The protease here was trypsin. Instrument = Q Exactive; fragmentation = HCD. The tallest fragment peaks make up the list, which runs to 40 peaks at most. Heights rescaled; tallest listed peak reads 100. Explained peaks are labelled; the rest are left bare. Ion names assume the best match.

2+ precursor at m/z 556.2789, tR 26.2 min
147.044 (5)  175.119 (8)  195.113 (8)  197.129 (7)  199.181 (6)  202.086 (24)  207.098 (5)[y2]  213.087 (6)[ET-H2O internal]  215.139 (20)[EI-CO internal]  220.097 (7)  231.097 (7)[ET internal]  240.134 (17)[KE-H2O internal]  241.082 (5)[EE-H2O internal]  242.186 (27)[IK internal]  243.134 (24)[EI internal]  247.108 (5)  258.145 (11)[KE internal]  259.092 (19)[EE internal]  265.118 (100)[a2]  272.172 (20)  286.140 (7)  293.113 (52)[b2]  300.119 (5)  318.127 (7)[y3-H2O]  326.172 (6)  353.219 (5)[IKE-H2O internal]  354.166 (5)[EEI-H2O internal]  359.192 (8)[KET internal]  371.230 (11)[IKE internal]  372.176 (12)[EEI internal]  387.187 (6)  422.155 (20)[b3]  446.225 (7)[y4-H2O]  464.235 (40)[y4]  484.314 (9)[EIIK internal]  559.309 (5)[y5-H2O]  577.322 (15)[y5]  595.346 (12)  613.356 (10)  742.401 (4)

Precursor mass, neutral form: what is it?
Using (m/z − 1.00728) × 2, the mass is 1110.543 Da.

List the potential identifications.
#1 YEEIIKETS, probability 99%